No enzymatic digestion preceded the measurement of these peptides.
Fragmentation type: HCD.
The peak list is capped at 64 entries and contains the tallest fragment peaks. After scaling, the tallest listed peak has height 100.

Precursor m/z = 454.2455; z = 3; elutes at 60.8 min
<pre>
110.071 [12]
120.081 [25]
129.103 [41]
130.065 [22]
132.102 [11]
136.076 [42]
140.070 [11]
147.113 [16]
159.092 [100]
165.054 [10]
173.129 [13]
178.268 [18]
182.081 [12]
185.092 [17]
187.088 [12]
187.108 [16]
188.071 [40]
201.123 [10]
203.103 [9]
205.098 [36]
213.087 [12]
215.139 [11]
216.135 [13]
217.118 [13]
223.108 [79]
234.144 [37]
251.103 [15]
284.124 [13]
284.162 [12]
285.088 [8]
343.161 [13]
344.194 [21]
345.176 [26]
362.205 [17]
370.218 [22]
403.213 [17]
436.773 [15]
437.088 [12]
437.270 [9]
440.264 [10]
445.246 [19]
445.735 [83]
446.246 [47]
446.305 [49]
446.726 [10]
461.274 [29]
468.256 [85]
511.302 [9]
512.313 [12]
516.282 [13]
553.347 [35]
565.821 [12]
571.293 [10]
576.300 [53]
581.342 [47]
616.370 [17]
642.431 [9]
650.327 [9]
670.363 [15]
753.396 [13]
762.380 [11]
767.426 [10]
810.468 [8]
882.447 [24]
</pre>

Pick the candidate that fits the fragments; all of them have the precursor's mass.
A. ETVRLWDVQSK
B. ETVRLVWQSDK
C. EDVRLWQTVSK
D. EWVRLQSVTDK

Result: A, ETVRLWDVQSK. A count of matched b and y ions gives 8 for A, 4 for B, 2 for C and 2 for D.

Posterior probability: 99%
Identified fragments: 129.103: y1-H2O; 147.113: y1; 159.092: imm W; 203.103: a2; 213.087: b2-H2O; 216.135: y2-H2O; 217.118: y2-NH3; 234.144: y2; 343.161: DVQ internal; 344.194: y3-H2O; 345.176: y3-NH3; 362.205: y3; 461.274: y4; 468.256: b4-H2O; 516.282: y8²⁺; 565.821: y9²⁺; 576.300: y5; 581.342: b5-H2O; 762.380: y6; 767.426: b6-H2O; 882.447: b7-H2O